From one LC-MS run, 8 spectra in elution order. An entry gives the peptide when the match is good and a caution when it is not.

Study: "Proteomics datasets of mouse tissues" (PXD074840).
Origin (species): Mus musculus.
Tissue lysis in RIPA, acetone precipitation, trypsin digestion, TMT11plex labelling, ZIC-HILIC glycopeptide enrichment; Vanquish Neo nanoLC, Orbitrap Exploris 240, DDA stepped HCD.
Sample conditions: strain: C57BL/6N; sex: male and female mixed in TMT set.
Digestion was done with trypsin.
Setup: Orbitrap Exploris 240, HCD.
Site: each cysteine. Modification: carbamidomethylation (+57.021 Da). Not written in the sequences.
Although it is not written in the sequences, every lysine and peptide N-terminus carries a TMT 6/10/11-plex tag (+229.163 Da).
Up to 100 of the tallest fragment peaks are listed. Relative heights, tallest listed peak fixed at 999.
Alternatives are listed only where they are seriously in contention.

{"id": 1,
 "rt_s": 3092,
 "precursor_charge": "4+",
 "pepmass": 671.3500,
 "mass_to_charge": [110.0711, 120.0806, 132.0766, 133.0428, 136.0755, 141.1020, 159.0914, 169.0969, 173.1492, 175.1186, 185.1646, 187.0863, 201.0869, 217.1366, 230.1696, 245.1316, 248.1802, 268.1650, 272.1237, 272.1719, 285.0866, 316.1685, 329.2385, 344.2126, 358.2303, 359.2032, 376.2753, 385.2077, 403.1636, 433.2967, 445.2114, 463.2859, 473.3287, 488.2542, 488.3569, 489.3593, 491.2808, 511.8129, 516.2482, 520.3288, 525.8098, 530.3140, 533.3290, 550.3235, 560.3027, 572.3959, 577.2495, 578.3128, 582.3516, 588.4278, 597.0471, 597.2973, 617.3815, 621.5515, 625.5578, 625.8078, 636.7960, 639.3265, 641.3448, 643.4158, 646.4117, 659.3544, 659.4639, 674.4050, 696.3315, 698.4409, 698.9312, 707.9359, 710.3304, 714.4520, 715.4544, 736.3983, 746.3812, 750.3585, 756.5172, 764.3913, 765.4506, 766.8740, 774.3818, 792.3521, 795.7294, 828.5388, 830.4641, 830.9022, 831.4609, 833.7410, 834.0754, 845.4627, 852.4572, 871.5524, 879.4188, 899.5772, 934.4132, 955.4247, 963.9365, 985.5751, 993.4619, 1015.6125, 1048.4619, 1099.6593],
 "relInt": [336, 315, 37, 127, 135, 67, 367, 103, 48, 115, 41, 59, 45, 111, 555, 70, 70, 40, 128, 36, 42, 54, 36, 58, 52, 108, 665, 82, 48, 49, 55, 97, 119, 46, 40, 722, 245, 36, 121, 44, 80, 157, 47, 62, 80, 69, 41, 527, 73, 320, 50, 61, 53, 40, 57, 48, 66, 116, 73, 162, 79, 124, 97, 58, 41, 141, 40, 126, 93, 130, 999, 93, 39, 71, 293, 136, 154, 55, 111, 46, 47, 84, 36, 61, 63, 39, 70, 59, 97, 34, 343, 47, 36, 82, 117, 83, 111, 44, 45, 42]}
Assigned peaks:
120.0806	Imm-F
133.0428	Imm-C(cam)
141.1020	internal PA-28
159.0914	Imm-W
169.0969	internal PA
230.1696	cleaved tag
268.1650	internal PAV
344.2126	b2
376.2753	y1
463.2859	a3
489.3593	y2
491.2808	b3
530.3140	internal GKD
560.3027	b4-18
578.3128	b4
588.4278	y3
643.4158	y8^2
659.3544	internal DEGK
659.4639	y4
698.9312	y9-18^2
707.9359	y9^2
736.3983	a5
746.3812	b5-18
756.5172	y5
764.3913	b5
765.4506	y10^2
845.4627	y11^2
871.5524	y6
879.4188	b6
955.4247	b13-17^2
963.9365	b13^2
993.4619	b7
Match: GGFSWDNCDEGKDPAVIK, 0.99
Bond coverage: 15 of 17 | Termini: one end was not made by the enzyme

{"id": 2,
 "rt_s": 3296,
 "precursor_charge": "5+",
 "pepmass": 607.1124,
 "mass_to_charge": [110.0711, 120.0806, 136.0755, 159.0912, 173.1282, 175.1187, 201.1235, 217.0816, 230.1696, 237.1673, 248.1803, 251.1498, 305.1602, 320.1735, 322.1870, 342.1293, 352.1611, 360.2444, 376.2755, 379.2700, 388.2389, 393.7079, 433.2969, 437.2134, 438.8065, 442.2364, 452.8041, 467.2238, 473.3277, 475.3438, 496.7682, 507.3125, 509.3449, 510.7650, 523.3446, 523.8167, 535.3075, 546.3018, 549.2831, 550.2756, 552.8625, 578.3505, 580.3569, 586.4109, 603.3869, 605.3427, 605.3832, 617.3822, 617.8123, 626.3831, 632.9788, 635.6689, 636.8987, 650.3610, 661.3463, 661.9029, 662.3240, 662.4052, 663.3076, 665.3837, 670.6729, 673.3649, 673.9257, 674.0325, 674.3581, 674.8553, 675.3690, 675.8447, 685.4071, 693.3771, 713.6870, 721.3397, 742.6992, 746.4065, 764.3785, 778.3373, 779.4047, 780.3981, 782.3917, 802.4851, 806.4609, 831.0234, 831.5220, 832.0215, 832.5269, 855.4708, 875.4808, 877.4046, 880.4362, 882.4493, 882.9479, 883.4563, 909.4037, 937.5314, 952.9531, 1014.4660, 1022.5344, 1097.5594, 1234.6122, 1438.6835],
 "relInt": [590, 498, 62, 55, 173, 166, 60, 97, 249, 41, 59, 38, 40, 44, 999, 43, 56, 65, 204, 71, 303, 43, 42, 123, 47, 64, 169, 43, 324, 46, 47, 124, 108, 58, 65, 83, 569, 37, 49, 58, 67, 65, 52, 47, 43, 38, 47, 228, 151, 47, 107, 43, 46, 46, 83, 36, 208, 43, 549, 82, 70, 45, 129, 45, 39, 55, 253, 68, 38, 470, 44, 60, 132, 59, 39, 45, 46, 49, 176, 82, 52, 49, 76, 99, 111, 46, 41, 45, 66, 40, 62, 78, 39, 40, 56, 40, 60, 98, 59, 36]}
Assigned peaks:
110.0711	Imm-H
120.0806	Imm-F
173.1282	internal SL-28
175.1187	y1
201.1235	internal SL
217.0816	internal SE
230.1696	cleaved tag
251.1498	internal LH
305.1602	y2-17
322.1870	y2
342.1293	internal DPE
352.1611	internal HVD
360.2444	a2
388.2389	b2
437.2134	y3
467.2238	internal SELH
507.3125	a3
535.3075	b3
632.9788	y13^3
635.6689	b13^3
663.3076	y5
665.3837	a5
670.6729	y14^3
673.3649	b14^3
675.3690	b5-18
693.3771	b5
713.6870	y15^3
742.6992	y16^3
746.4065	internal CDKL
778.3373	y6
780.3981	y17^3
806.4609	b6
875.4808	b7-18
877.4046	y7
880.4362	y12^2
1014.4660	y8
1022.5344	b8
Match: GTFASLSELHCDKLHVDPEN(+0.98)FR, 0.99
Bond coverage: 16 of 21

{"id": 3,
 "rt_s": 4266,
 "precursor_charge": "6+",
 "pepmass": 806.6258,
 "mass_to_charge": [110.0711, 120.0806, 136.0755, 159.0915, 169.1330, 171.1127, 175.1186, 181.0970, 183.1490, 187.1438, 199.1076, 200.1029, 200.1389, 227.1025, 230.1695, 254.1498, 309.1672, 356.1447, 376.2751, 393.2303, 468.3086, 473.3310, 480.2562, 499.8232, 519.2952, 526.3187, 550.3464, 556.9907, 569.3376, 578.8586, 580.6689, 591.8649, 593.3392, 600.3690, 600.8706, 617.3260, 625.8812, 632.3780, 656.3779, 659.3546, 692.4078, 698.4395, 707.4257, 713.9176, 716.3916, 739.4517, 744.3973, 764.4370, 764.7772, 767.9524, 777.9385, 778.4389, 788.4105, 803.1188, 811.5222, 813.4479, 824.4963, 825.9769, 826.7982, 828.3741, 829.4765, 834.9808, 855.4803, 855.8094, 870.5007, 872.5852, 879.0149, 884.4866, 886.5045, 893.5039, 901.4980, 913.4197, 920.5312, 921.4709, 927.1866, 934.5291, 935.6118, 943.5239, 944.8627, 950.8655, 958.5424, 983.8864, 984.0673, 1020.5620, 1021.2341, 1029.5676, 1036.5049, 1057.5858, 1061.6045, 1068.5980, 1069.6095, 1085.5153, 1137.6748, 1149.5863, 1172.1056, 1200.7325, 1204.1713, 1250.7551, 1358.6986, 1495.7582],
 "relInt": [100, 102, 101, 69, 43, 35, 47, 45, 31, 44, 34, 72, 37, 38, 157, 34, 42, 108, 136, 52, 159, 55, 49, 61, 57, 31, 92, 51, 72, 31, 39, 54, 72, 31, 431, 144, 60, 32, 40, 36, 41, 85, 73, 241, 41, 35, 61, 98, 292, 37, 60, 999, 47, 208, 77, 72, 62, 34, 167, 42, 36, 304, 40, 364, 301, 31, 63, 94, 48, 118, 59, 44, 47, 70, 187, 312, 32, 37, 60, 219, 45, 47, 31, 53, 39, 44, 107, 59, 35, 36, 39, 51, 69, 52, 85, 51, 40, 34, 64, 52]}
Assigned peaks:
230.1695	cleaved tag
356.1447	internal PEE
376.2751	y1
499.8232	b5^2
550.3464	b6^2
591.8649	b7-18^2
600.8706	b7^2
713.9176	b9^2
778.4389	b10^2
803.1188	precursor-18^6
825.9769	b11-18^2
834.9808	b11^2
870.5007	b12^2
934.5291	b13^2
984.0673	b14^2
1200.7325	b7
Match: QSKPVTTPEEIAQVATISANGDKDIGNIISDAM(+15.99)KK with an M+3 precursor, 0.80; QSKPVTTPEEIAQVATISAN(+0.98)GDKDIGNIISDAM(+15.99)KK with an M+2 precursor, 0.05; something else, 0.15
A deamidated peptide is hard to tell from a heavier isotope of the unmodified one.

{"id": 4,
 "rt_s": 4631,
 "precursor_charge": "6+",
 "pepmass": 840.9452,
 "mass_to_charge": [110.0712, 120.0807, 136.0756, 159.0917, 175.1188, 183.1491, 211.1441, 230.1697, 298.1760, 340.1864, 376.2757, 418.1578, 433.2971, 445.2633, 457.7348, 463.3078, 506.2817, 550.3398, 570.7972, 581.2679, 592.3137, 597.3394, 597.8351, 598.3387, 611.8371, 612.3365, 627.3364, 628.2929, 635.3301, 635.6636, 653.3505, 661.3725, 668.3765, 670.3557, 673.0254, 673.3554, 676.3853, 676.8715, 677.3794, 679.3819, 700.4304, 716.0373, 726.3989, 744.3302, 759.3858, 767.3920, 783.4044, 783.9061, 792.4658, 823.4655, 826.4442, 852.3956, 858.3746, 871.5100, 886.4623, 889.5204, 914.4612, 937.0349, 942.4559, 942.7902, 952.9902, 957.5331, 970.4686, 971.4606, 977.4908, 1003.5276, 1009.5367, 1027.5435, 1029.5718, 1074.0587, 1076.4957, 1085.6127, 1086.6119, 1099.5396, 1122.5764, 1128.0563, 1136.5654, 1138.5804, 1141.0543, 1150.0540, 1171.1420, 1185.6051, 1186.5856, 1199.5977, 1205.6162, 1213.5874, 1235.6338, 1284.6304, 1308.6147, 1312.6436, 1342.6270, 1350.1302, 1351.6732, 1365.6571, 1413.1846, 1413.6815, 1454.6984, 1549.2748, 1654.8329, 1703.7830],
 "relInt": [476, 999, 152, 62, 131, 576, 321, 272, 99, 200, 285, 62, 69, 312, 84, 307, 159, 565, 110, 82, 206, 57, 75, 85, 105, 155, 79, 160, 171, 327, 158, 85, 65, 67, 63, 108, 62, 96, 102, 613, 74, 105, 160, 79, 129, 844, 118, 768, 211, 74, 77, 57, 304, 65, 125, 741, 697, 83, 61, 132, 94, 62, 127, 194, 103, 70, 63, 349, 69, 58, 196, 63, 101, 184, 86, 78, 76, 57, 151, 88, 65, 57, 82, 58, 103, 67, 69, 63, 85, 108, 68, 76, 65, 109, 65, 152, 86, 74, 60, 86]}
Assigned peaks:
110.0712	Imm-H
120.0807	Imm-F
183.1491	internal LP-28
211.1441	internal LP
230.1697	cleaved tag
298.1760	internal PLS
340.1864	internal PEL
376.2757	y1
418.1578	internal SSQD
445.2633	y6^2
463.3078	y2
506.2817	b2
550.3398	y3
628.2929	internal PLSSQD
653.3505	b3
661.3725	y4-18
668.3765	internal PSDRLV
679.3819	y4
767.3920	b4
792.4658	y5
886.4623	a5
889.5204	y6
914.4612	b5
1009.5367	b6-18
1027.5435	b6
1284.6304	b31^3
1365.6571	b21^2
1654.8329	b12
Match: EFFNFLPLSSQDPAPIRECHDPSDRLVPELDTVVPLESSK with an M+1 precursor, 0.90
Bond coverage: 14 of 39

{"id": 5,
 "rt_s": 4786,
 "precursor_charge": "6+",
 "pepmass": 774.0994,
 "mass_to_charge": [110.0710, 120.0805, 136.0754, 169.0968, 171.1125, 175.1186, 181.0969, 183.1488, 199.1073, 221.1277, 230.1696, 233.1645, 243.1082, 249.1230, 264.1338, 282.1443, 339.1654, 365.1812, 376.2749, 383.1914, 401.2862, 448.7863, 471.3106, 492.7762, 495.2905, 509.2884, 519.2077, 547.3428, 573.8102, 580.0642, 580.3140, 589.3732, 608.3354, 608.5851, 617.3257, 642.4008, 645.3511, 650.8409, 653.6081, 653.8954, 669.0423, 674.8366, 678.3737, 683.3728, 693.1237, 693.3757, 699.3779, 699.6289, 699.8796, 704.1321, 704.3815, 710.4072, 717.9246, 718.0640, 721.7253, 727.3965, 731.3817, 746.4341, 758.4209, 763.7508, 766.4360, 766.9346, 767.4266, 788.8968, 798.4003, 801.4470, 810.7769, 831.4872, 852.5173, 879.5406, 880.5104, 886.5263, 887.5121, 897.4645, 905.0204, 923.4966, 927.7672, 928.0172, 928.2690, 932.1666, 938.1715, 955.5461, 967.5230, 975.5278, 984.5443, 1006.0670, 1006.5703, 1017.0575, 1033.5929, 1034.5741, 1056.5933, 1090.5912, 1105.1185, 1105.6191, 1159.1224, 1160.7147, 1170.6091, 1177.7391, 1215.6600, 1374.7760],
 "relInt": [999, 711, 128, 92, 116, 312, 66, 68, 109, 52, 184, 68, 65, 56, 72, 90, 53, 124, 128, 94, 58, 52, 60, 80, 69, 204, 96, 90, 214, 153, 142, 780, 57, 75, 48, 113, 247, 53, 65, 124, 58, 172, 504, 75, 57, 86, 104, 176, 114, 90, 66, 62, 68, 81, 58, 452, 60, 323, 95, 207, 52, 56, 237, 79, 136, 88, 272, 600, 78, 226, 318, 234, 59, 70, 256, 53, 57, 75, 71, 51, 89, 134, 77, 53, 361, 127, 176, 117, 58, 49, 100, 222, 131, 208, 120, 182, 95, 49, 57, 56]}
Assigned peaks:
110.0710	Imm-H
120.0805	Imm-F
136.0754	Imm-Y
169.0968	internal PA
171.1125	internal GL
175.1186	y1
181.0969	internal PT-18
199.1073	internal PT
221.1277	internal TF-28
230.1696	cleaved tag
243.1082	internal GGQ
249.1230	internal TF
401.2862	y3
448.7863	y7^2
509.2884	b7^2
547.3428	b3
573.8102	b8^2
589.3732	y10^2
617.3257	b9^2
645.3511	b13^3
653.8954	y11^2
674.8366	b10^2
678.3737	b14^3
710.4072	b4
717.9246	y12^2
727.3965	b15^3
731.3817	b11^2
746.4341	y13^2
766.4360	y14-17^2
766.9346	y14-17^2 iso1
767.4266	b5
788.8968	b12^2
810.7769	b17^3
831.4872	y15^2
852.5173	a6
879.5406	y7-17
880.5104	b6
905.0204	y16^2
955.5461	y17^2
967.5230	b13^2
1006.0670	y18^2
1006.5703	y18^2 iso1
1017.0575	b14^2
1056.5933	y19^2
1090.5912	b15^2
1105.1185	y20^2
1105.6191	y20^2 iso1
1159.1224	b16^2
1160.7147	y10-17
1177.7391	y10
1215.6600	b17^2
Match: LGFYGLHESDLDKVFHLPTTTFIGGQEPALPLREIIR with an M+1 precursor, 0.99
Bond coverage: 27 of 36

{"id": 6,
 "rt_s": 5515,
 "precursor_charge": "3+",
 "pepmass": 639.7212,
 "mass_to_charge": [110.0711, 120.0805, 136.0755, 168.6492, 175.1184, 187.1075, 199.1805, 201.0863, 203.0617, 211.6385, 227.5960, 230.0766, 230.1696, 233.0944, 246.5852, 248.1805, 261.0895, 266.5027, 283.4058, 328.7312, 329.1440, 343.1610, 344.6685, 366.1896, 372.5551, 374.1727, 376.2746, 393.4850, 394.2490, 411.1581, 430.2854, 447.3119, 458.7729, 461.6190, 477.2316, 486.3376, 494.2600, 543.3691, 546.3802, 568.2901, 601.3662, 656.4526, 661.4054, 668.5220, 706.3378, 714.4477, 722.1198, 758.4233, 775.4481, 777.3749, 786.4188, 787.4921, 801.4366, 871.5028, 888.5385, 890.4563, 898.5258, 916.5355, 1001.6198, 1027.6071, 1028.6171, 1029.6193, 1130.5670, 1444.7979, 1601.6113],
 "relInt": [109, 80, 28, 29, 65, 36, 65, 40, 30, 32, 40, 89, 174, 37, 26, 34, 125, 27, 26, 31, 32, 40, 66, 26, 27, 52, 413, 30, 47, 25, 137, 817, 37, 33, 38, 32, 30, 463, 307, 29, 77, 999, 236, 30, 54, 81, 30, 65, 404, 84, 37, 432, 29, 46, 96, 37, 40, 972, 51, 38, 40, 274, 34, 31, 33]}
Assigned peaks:
230.0766	internal NN(+0.98)
230.1696	cleaved tag
233.0944	internal ME-28
261.0895	internal ME
329.1440	internal NN(+0.98)V
343.1610	internal INN(+0.98)
374.1727	internal IME
376.2746	y1
430.2854	b2
447.3119	y2
543.3691	b3
546.3802	y3
656.4526	b4
661.4054	y4
758.4233	y5-17
775.4481	y5
787.4921	b5
871.5028	y6-17
888.5385	y6
898.5258	b6-18
916.5355	b6
1001.6198	y7
1029.6193	b7
Match: TVLIMELINN(+0.98)VAK, 0.99
Bond coverage: 11 of 12

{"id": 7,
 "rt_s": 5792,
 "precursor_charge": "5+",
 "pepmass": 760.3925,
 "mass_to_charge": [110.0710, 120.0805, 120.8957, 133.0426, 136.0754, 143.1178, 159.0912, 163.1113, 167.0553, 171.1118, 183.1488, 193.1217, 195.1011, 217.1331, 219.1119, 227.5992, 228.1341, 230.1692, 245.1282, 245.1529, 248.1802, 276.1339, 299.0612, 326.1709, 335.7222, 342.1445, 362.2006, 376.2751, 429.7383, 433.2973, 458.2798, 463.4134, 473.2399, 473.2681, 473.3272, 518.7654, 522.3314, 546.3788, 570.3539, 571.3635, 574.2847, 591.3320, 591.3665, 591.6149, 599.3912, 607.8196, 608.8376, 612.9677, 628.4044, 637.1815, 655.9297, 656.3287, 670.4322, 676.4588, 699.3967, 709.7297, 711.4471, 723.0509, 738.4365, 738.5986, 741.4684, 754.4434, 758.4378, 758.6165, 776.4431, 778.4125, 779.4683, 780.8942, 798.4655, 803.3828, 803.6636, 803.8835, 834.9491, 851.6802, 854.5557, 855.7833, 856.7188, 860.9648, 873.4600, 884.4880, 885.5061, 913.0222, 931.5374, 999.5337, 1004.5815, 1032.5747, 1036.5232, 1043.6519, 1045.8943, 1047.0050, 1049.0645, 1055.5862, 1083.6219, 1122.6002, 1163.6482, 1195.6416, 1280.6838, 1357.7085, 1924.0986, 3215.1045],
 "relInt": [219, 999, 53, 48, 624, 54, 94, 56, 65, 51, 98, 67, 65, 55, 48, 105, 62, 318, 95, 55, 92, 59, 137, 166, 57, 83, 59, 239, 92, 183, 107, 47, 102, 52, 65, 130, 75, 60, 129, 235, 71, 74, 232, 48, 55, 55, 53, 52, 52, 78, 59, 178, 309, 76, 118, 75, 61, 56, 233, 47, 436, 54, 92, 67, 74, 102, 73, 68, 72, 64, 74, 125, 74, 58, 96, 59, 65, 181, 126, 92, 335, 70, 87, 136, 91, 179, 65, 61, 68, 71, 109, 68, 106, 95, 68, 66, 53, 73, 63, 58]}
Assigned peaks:
110.0710	Imm-H
120.0805	Imm-F
136.0754	Imm-Y
230.1692	cleaved tag
376.2751	y1
433.2973	y2
458.2798	b2
473.2399	internal DPFI
518.7654	y7^2
570.3539	y3
571.3635	b3
574.2847	y8-17^2
656.3287	y9^2
670.4322	b4
741.4684	b5
758.4378	y5
803.3828	y11^2
803.8835	y11^2 iso1
854.5557	b6
873.4600	y6
1036.5232	y7
1083.6219	b8
1163.6482	b9-17
Match: VEIVAINDPFIDLNYM(+15.99)VYMFQYDSTHGK with an M+1 precursor, 0.70; VEIVAINDPFIDLNYMVYM(+15.99)FQYDSTHGK with an M+1 precursor, 0.10; something else, 0.20
Localization is not certain.

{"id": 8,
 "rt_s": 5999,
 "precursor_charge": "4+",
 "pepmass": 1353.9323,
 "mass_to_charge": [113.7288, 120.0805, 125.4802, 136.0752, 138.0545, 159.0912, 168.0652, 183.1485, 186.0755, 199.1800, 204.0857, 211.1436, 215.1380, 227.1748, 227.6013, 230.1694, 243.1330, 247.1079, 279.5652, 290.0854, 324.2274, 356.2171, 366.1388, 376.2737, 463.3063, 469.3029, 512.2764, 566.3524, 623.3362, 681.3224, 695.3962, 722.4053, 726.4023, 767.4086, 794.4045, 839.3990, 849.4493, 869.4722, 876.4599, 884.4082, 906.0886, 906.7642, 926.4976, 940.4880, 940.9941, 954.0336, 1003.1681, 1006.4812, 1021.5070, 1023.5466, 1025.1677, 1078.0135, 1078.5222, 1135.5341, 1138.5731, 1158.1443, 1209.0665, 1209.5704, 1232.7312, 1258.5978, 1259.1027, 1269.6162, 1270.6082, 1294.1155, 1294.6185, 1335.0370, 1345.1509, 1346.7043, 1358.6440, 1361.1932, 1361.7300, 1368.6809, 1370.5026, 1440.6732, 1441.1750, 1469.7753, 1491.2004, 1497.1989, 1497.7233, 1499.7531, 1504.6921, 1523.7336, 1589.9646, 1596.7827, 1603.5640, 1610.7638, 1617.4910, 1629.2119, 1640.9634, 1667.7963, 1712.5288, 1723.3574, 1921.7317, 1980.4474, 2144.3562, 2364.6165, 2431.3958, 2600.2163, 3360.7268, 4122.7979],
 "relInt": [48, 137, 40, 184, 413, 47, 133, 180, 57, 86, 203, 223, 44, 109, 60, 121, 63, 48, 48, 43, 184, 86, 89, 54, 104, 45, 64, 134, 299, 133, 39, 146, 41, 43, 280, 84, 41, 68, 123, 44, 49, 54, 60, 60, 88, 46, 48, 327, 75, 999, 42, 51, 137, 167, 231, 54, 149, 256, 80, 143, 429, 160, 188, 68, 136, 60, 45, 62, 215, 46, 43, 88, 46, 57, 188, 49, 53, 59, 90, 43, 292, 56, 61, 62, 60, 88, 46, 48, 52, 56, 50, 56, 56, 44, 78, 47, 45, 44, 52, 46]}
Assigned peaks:
120.0805	Imm-F
136.0752	Imm-Y
183.1485	internal LP-28
199.1800	internal LL-28
211.1436	internal LP
215.1380	internal LE-28
227.1748	internal LL
230.1694	cleaved tag
243.1330	internal LE
356.2171	internal LLE
376.2737	y1
463.3063	y2
469.3029	internal LLLE
512.2764	y7^2
623.3362	y3
681.3224	b4
722.4053	y4
794.4045	b5
869.4722	y5
876.4599	b11^2
926.4976	y6
940.4880	b12^2
940.9941	b12^2 iso1
1006.4812	b7
1023.5466	y7
1078.0135	b14^2
1078.5222	b14^2 iso1
1135.5341	b15^2
1138.5731	y8
1209.0665	b16^2
1209.5704	b16^2 iso1
1258.5978	b17^2
1259.1027	b17^2 iso1
1269.6162	y9
1294.1155	b18^2
1294.6185	b18^2 iso1
1358.6440	b19^2
1368.6809	y10
1497.7233	y11
1504.6921	b21^2
1596.7827	y12
Match: GCSFLPDPYQKQCDDFVAEYEP(+15.99)LLLEILVEVMDPGFVCSK with an M+1 precursor, 0.99
Bond coverage: 24 of 39